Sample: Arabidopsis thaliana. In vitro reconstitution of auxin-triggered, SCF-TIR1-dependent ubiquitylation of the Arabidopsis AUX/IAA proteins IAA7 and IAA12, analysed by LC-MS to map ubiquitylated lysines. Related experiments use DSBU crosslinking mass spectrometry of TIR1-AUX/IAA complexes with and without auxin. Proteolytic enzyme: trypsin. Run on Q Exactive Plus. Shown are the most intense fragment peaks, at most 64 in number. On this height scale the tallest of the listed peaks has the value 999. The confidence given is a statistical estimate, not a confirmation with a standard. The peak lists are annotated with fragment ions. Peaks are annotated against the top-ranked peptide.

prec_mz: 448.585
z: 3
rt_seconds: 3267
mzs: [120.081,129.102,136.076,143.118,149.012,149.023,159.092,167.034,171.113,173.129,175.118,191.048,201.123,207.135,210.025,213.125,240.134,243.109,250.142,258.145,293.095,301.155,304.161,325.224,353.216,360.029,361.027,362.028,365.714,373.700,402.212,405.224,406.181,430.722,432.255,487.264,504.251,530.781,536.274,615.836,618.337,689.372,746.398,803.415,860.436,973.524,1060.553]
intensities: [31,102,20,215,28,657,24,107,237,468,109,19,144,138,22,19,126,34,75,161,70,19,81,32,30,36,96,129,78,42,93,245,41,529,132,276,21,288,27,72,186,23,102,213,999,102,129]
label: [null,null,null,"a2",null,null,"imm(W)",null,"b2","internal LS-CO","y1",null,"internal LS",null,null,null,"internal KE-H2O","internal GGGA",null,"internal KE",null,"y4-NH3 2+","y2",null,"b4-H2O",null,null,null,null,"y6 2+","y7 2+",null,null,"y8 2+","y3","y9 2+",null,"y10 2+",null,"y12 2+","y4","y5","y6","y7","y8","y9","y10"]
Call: LGLSLGGGAWKER 99%
Modifications: none | Elemental formula: C60H98N18O17 | Calculated monoisotopic mass: 1342.7357 Da | Intensity explained: 71% | Observed mass: 1342.733 Da | Termini: one end was not made by the enzyme